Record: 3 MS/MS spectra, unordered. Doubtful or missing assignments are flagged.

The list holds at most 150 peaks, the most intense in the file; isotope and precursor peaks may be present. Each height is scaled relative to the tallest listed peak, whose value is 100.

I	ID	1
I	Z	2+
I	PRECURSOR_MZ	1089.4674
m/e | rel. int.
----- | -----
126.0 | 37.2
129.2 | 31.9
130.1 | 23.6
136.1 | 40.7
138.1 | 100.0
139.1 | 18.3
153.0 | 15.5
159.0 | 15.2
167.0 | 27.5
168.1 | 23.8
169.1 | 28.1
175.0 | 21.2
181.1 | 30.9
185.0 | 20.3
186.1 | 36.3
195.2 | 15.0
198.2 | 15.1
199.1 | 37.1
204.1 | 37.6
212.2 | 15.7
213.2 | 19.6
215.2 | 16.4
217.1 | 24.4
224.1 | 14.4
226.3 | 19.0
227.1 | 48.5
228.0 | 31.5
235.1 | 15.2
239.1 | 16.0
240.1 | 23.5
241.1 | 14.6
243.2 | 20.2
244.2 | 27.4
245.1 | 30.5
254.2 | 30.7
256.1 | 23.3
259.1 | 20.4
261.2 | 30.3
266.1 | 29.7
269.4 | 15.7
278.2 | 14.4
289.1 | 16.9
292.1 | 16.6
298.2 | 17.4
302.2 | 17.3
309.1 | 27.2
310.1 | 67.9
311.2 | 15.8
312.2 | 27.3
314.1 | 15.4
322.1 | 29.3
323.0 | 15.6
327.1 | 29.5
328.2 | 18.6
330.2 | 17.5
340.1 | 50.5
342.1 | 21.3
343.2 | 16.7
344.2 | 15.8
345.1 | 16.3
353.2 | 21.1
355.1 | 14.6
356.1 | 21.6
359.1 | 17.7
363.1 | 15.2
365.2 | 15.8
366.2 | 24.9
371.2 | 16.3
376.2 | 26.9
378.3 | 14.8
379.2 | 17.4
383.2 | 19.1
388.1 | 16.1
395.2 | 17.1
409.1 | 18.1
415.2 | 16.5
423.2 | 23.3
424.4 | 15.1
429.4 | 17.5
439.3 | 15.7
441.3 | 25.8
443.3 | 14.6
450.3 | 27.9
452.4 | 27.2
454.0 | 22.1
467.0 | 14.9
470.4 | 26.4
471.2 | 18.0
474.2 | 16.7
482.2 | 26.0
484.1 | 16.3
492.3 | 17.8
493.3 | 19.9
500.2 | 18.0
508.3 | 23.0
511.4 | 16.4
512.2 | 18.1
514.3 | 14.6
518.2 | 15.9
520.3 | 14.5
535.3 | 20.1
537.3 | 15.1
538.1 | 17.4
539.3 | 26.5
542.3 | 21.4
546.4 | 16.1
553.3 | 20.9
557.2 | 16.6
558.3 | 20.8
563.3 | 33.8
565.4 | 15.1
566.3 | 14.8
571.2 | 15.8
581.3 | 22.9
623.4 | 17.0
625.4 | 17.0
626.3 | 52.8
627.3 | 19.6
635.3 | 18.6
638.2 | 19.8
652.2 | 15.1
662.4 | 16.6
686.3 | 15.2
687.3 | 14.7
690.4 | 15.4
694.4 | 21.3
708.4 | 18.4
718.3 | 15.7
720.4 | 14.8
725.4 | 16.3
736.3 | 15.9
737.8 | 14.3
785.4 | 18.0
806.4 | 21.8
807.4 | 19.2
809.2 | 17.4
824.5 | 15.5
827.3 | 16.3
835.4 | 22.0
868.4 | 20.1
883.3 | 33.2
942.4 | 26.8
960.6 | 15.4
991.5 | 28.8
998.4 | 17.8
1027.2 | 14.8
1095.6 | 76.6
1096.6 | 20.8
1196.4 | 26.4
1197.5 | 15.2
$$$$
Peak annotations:
261.2  y2 +NK
376.2  y3 +D
539.3  y4 +Y
626.3  y5 +S
725.4  y6 +V
883.3  y8 +GT
998.4  y9 +D
1095.6  y10 +P
340.1  b3 +AST(ph)
129.2  y1-H2O
243.2  y2-H2O
322.1  b3-H2O
581.3  b6-H3PO4
312.2  a3
136.1  imm. Y
627.3  y5 M+1
1096.6  y10 M+1
Proposed peptides:
  AST(ph)PEIMATTPDGTVSYDNK (75%)
  AS(ph)TPEIMATTPDGTVSYDNK (20%)
Organism: Mus musculus

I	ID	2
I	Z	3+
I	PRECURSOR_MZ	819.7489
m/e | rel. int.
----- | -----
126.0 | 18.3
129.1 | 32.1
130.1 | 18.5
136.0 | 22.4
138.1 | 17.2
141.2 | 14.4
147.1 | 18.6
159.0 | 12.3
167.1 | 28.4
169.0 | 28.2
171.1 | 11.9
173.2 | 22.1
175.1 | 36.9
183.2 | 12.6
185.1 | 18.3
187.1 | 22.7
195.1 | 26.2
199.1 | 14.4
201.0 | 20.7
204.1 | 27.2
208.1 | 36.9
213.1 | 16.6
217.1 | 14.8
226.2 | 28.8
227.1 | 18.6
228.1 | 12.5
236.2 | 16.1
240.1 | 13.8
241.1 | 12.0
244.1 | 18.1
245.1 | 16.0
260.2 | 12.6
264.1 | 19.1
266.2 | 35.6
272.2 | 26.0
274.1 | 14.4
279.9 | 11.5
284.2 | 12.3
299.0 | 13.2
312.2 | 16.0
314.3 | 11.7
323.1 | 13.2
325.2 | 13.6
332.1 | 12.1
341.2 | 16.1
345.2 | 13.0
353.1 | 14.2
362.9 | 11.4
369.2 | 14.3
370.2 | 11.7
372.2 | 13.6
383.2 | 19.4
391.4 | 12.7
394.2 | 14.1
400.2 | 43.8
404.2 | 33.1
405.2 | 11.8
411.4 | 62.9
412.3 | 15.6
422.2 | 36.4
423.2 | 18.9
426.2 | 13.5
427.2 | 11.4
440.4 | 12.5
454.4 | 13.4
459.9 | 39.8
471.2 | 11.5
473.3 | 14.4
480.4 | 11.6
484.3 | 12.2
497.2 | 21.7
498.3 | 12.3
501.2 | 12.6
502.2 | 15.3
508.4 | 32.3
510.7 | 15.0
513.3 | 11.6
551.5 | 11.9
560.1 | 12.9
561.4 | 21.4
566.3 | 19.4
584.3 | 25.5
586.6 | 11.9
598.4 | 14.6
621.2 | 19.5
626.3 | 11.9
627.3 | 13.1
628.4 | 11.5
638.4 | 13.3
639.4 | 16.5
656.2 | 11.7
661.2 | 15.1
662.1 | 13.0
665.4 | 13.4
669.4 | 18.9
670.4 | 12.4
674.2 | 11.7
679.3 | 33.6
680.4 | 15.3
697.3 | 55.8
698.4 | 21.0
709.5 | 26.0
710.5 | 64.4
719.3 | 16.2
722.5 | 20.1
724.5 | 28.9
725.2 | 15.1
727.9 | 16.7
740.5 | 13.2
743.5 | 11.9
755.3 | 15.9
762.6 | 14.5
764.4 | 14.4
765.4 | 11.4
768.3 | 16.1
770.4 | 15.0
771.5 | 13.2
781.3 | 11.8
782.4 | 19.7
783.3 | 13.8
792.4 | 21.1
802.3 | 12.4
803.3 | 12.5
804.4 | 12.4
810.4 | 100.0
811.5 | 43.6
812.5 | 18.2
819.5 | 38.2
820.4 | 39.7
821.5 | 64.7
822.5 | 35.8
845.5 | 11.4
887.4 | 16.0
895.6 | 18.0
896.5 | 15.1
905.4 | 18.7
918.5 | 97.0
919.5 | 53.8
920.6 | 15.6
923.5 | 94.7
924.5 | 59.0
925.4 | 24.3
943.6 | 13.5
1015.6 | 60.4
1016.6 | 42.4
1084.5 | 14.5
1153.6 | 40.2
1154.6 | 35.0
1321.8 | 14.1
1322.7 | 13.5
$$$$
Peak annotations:
175.1  y1 +R
400.2  y3 +PQ
627.3  y5 +QV
724.5  y6 +P
411.4  y7++ +P
918.5  y8 +P
459.9  y8++
1015.6  y9 +P
508.4  y9++
159.0  b2 +AS
497.2  b6
584.3  b7 +S
697.3  b8 +L
810.4  b9 +L
923.5  b10 +L
638.4  b14++
383.2  y3-NH3
422.2  b5-H2O
679.3  b8-H2O
792.4  b9-H2O
680.4  b8-H2O M+1
698.4  b8 M+1
811.5  b9 M+1
919.5  y8 M+1
924.5  b10 M+1
1016.6  y9 M+1
Proposed peptides:
  ASGSHGSLLLPPASS(ph)PPPPQVPQR (75%)
  ASGSHGSLLLPPAS(ph)SPPPPQVPQR (25%)
Organism: Mus musculus

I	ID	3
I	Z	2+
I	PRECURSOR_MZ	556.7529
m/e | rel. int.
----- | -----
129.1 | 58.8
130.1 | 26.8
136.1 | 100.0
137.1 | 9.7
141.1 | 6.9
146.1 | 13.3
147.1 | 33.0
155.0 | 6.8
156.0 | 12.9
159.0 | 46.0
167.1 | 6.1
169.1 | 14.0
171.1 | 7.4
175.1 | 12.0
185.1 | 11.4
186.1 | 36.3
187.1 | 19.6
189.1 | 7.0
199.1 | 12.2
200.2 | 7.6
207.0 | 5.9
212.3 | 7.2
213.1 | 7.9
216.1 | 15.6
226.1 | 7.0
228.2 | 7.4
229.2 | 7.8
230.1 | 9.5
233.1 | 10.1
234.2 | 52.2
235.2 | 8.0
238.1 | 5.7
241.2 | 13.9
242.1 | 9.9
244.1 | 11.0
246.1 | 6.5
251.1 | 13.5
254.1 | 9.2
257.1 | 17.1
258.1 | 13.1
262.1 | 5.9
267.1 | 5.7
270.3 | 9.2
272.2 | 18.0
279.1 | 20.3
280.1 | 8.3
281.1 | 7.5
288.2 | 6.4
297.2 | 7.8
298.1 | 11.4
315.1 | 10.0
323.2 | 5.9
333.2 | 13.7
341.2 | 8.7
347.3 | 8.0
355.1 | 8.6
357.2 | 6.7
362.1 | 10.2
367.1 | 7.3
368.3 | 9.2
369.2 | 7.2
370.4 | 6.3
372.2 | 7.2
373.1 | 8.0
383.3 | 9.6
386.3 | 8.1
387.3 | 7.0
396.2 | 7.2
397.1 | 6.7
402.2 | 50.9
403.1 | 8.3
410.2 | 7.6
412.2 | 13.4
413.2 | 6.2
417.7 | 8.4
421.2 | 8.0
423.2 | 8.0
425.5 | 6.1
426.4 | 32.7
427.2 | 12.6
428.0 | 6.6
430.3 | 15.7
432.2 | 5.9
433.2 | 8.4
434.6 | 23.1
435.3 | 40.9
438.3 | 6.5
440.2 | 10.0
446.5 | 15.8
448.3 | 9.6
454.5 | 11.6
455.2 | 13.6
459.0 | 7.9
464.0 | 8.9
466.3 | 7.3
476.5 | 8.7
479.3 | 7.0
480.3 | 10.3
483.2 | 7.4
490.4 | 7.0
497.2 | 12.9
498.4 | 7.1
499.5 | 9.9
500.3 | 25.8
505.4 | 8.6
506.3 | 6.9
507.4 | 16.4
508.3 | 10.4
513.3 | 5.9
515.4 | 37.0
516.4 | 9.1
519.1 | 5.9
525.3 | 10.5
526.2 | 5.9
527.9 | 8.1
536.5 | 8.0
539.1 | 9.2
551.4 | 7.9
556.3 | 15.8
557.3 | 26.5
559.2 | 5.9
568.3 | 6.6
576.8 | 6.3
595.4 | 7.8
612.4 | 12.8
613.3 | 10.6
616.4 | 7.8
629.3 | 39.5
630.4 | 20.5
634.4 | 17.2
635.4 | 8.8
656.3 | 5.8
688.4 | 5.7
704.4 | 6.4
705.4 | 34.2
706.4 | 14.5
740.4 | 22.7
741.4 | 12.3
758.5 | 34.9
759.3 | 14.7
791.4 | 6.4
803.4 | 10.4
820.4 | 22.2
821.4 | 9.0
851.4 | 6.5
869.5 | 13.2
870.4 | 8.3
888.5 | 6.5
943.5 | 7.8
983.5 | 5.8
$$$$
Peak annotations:
147.1  y1 +K
234.2  y2 +S
333.2  y3 +V
129.1  b2 +AG
257.1  b3 +Q
386.3  b4 +E
216.1  y2-H2O
402.2  y4-H3PO4
515.4  y5-H3PO4
629.3  y6-H3PO4
758.5  y7-H3PO4
943.5  y9-H3PO4
229.2  a3
851.4  a8
500.3  y4 or b5
613.3  y5 or b6
403.1  y4-H3PO4 M+1
516.4  y5-H3PO4 M+1
630.4  y6-H3PO4 M+1
759.3  y7-H3PO4 M+1
Proposed peptides:
  AGQENIS(ph)VSK (95%)
Chemical formula: C42H74N13O20P; Calculated mass: 1111.4911 Da; Organism: Mus musculus

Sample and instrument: Species of origin: Mus musculus. Acquisition was done on Orbitrap Fusion Lumos. Fragments were measured at unit resolution, so match them within 0.5 m/z.